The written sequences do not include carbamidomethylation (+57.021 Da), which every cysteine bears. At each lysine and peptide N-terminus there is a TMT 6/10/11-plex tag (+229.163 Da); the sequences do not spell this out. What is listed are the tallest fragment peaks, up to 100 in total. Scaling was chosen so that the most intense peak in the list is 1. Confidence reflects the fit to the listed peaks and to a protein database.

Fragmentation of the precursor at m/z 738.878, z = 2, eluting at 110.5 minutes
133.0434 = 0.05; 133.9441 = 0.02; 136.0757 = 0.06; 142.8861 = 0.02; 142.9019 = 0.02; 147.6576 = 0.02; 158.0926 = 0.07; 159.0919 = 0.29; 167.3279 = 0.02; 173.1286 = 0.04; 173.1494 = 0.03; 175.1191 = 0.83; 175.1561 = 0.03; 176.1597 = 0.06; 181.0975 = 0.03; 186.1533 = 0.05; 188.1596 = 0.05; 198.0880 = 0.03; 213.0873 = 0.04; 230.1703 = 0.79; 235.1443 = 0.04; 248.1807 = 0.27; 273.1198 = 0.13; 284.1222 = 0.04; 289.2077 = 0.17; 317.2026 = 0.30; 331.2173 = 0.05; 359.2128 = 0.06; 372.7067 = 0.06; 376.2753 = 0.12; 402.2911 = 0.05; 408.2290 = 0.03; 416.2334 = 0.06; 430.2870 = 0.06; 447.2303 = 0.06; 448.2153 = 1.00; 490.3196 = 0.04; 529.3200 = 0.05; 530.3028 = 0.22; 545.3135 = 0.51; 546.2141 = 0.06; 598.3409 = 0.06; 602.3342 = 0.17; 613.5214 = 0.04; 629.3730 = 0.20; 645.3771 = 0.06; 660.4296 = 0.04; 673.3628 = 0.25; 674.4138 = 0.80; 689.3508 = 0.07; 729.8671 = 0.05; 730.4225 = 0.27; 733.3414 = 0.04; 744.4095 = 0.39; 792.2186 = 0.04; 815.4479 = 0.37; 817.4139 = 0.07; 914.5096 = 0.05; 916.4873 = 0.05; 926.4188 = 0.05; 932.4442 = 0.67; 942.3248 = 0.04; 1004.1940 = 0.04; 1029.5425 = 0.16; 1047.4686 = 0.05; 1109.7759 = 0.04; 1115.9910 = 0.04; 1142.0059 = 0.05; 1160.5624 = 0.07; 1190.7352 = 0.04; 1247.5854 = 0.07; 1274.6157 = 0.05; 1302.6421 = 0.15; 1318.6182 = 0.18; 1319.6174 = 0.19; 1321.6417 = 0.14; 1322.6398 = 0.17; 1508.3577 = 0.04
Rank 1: SLDGAAAVDSADR
Match confidence: 0.99
PTMs: only the fixed ones | Monoisotopic mass: 1475.7419 Da | Explained intensity: 55% | Backbone bonds with an ion: 9 of 12 | Protein match: Protein 4.1 (EPB41, P11171) | Protein positions: 542-554 | Taxon: Homo sapiens | Neutral mass: 1475.741 Da
Peak annotations:
448.22	y4
175.12	y1
230.17	whole tag
932.44	y10
545.31	b3
744.41	b6
815.45	b7
317.20	b1
602.33	b4
289.21	a1
1029.54	b9
1302.64	b12
273.12	y2-NH3
158.09	y1-NH3
1160.56	y12
546.21	y5-NH3
430.29	b2
402.29	a2
1047.47	y11
914.51	b8
729.87	precursor-H2O++
733.34	y7

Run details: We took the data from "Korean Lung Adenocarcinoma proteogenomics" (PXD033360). Taxon: Homo sapiens. Experimental condition: material: lung tissue; clinical group: never-smoker lung adenocarcinoma without EGFR or ALK alteration; extract: tryptic peptides, high-pH reversed-phase fraction, global proteome; fraction: 16. Enzyme used for proteolysis: trypsin. Mass spectrometer: Q Exactive. Fragmentation method: HCD.